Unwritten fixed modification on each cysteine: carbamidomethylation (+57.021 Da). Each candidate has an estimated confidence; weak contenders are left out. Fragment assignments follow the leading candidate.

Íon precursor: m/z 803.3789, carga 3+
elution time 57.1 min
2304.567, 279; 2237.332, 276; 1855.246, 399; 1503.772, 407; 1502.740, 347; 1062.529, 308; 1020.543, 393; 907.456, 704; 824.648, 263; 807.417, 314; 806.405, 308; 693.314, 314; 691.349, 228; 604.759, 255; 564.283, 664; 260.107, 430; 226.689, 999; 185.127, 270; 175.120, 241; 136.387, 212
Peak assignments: {"y1": 175.120, "b2": 260.107, "y4": 564.283, "y5": 693.314, "y6": 806.405, "y13-NH3²⁺": 807.417, "y7": 907.456, "y8": 1020.543, "y12": 1502.740}
Top hit: MQQENM[+15.9949]KPQEQLTLEPYER, 90%
Modified residues: oxidation on M6 | Chemical formula: C101H162N28O36S2 | Calculated monoisotopic mass: 2407.1148 Da | Explained intensity: 49% | Backbone bonds with an ion: 8 of 18 | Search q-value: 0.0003 | Protein: rRNA 2'-O-methyltransferase fibrillarin (FBL, P22087) | Species: Homo sapiens | Observed mass: 2407.115 Da | Order not shown by the fragments: M1-Q2, Q3-K7, P8-Q11, P16-E18

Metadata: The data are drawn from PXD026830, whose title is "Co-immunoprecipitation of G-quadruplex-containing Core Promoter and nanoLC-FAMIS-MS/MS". The sample was taken from Homo sapiens. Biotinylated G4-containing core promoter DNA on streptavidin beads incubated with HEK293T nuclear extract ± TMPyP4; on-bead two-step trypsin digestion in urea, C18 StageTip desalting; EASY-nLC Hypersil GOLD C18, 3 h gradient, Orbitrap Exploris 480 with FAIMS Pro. Protein cleavage by trypsin. Fragmentation: HCD; instrument: Orbitrap Exploris 480.